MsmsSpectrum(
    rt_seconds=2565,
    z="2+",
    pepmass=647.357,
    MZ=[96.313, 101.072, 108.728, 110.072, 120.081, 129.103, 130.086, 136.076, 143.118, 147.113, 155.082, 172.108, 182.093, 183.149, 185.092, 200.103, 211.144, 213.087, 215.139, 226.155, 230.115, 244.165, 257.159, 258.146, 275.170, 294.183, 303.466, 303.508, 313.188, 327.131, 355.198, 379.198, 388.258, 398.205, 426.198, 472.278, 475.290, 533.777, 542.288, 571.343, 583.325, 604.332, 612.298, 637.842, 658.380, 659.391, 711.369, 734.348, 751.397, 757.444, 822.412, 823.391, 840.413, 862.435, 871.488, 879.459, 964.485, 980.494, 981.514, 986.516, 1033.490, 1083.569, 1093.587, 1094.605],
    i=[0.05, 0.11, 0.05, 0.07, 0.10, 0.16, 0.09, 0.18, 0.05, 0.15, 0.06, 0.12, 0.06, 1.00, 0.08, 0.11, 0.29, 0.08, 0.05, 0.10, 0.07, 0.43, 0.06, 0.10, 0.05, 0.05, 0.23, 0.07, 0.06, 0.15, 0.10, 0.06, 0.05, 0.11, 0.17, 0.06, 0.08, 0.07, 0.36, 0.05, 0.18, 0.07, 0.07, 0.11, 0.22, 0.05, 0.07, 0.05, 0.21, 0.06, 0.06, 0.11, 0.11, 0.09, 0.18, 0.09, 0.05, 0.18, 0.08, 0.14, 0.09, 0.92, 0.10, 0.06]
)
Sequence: PLPDNVSVVEPK
Certainty: near certain
Matched intensity: 57% | Backbone bonds with an ion: 9 of 11
Assignments: [(129.103, "y1-H2O"), (130.086, "y1-NH3"), (147.113, "y1"), (183.149, "a2"), (185.092, "int PD-CO"), (211.144, "b2"), (213.087, "int PD"), (226.155, "y2-H2O"), (244.165, "y2"), (327.131, "int PDN"), (355.198, "y3-H2O"), (426.198, "int PDNV"), (472.278, "y4"), (533.777, "y10-NH3²⁺"), (542.288, "y10²⁺"), (571.343, "y5"), (612.298, "int PDNVSV"), (658.380, "y6"), (757.444, "y7"), (871.488, "y8"), (986.516, "y9"), (1083.569, "y10")]

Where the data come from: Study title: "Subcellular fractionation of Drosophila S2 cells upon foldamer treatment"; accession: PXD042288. Sample organism: Drosophila melanogaster. Sample conditions: material: cultured cells; medium: Schneider's Drosophila medium; time: 48 h. Enzymatic digestion was performed using trypsin. Instrument: Q Exactive HF, HCD.